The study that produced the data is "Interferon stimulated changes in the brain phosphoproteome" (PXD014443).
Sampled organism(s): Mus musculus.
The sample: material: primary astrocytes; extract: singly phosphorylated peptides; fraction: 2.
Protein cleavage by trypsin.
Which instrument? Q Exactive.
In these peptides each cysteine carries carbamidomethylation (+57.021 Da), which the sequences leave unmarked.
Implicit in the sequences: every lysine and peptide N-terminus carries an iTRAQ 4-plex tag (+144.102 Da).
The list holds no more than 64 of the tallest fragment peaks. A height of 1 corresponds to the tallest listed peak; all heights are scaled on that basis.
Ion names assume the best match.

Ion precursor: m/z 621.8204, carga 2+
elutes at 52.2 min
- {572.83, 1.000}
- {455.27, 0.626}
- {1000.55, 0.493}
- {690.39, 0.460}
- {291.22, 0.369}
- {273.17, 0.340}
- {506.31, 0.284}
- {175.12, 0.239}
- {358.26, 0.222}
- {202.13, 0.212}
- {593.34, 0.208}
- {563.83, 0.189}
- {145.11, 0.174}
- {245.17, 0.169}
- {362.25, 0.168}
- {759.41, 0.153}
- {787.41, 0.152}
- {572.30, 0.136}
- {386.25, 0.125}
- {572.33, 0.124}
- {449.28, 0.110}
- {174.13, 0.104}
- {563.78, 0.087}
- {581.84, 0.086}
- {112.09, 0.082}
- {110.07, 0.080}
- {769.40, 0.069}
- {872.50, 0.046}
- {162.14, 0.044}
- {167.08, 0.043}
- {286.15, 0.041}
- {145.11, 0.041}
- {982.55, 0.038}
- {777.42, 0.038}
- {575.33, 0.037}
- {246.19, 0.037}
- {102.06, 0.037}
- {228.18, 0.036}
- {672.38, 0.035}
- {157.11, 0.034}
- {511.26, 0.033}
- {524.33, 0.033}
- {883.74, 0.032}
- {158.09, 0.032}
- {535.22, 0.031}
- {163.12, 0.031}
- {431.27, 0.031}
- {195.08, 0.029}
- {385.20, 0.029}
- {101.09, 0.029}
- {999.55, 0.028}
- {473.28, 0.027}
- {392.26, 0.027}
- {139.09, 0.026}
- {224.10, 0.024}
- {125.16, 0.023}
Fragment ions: {"y1": 291.22, "y2": 362.25, "y3": 449.28, "y4": 506.31, "y5": 593.34, "y6": 690.39, "b1": 202.13, "b2": 273.17, "b3": 386.25, "y3-H2O": 431.27, "y5-H2O": 575.33, "y6-H2O": 672.38, "y7-H3PO4": 759.41, "y8-H3PO4": 872.50, "b4-H3PO4": 455.27, "a1": 174.13, "a2": 245.17, "a3": 358.26, "prec-H3PO4 2+": 572.83, "tag ion": 145.11}
First choice: GALS(+79.97)PSGSAK (0.99)
Elemental formula: C44[13C]6H88N13[15N]2O19P
Calculated monoisotopic mass: 1241.6261 Da
Precursor error: +0.2 ppm
Share of listed intensity explained: 66%
Cleavages seen: 9 of 9
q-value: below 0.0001
From protein: T-box transcription factor TBX2 (Tbx2, Q60707)
Location: 672-681
Organism: Mus musculus
Neutral mass: 1241.626 Da
Residues the ladder does not order: none